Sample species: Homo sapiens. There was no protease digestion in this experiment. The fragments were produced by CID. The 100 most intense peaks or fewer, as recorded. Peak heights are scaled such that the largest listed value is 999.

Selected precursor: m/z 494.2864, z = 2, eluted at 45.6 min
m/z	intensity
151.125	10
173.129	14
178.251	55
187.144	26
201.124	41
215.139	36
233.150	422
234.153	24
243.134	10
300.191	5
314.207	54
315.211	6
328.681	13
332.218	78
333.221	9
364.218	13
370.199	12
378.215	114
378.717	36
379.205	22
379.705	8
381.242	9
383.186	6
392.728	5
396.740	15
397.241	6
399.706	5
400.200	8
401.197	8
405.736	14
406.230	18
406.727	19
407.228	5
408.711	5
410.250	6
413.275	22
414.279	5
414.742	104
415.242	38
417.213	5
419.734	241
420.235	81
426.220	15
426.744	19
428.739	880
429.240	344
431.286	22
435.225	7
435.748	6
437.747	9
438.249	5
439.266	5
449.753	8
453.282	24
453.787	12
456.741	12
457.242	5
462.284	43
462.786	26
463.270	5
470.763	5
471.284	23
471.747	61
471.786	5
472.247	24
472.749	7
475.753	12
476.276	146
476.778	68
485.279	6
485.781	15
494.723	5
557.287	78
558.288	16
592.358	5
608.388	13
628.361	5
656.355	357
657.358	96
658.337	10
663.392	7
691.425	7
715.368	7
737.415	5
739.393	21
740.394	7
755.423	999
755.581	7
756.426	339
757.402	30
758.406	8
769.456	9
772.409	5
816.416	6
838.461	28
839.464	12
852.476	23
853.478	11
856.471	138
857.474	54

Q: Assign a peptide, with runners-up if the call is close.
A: M(ox)PRGVVVTL
Match probability: 99%
Could also be: n/a

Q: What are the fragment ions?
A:
- y2, 233.150
- y3, 332.218
- y4, 431.286
- b3, 401.197
- b5, 557.287
- b6, 656.355
- b6++, 328.681
- b7, 755.423
- b7++, 378.215
- b8, 856.471
- b8++, 428.739
- y2-H2O, 215.139
- y3-H2O, 314.207
- y4-H2O, 413.275
- b3-H2O, 383.186
- b6-CH4SO, 592.358
- b7-CH4SO, 691.425
- b7-H2O, 737.415
- b8-H2O, 838.461
- b8-H2O++, 419.734
- a6, 628.361
- precursor-CH4SO++, 462.284
- precursor-H2O++, 485.279
- int(VT-CO), 173.129
- int(VT), 201.124
- int(VVT), 300.191
- int(PRGV), 410.250
- int(PRGVVV), 608.388
- y2 iso1, 234.153
- y3-H2O iso1, 315.211
- y3 iso1, 333.221
- b7++ iso1, 378.717
- y4-H2O iso1, 414.279
- b8-H2O++ iso1, 420.235
- b8++ iso1, 429.240
- precursor-CH4SO++ iso1, 462.786
- b5 iso1, 558.288
- b6 iso1, 657.358
- b7 iso1, 756.426
- b8-H2O iso1, 839.464
- b8 iso1, 857.474

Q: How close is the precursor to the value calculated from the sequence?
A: Calculated m/z: 494.2864; error: 0.0 ppm.

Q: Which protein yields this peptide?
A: E3 ubiquitin-protein ligase HECTD1 (HECTD1, Q9ULT8), residues 851 to 859.

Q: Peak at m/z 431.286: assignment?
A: The peak at m/z 431.286 is assigned to y4, which represents the last 4 residues (VVTL), charge 1+.

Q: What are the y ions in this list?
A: y2, y3 and y4.